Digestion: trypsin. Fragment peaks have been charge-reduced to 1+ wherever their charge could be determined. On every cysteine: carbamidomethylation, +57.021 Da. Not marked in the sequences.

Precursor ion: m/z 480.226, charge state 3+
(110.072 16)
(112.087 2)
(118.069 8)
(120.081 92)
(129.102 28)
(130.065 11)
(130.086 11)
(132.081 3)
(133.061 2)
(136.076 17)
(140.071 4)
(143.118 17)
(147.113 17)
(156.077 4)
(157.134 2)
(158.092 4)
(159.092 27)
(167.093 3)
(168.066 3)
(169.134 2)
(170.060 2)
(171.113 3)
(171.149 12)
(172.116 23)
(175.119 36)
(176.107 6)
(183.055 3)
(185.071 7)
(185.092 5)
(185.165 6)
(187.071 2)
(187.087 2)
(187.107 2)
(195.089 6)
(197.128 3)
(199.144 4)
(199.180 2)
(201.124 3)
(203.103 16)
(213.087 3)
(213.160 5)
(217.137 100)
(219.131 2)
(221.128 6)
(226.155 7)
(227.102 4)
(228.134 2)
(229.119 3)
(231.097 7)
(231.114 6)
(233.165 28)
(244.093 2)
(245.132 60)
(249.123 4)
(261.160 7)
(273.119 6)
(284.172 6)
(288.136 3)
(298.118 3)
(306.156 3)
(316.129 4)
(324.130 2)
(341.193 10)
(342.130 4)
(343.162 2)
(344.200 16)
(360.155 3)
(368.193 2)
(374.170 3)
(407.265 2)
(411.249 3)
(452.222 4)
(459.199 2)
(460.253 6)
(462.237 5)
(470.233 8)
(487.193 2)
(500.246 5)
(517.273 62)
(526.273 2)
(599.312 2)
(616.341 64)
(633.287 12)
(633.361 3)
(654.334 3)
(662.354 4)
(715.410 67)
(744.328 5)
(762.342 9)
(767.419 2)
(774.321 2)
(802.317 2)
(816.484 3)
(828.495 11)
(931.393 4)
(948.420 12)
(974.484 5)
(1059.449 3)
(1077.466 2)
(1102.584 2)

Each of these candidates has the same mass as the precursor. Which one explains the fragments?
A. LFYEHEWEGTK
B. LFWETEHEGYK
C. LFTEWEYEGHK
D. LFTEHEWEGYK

Answer: C

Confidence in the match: 99%
Matched peaks: 110.072 (imm. H), 120.081 (imm. F), 129.102 (y1-H2O), 130.086 (y1-NH3), 136.076 (imm. Y), 147.113 (y1), 159.092 (imm. W), 233.165 (a2), 261.160 (b2), 284.172 (y2), 324.130 (internal-EGH), 341.193 (y3), 344.200 (b3-H2O), 452.222 (y4-H2O), 470.233 (y4), 487.193 (internal-YEGH), 744.328 (y6-H2O), 762.342 (y6), 931.393 (y7-NH3), 948.420 (y7), 1059.449 (y8-H2O), 1077.466 (y8)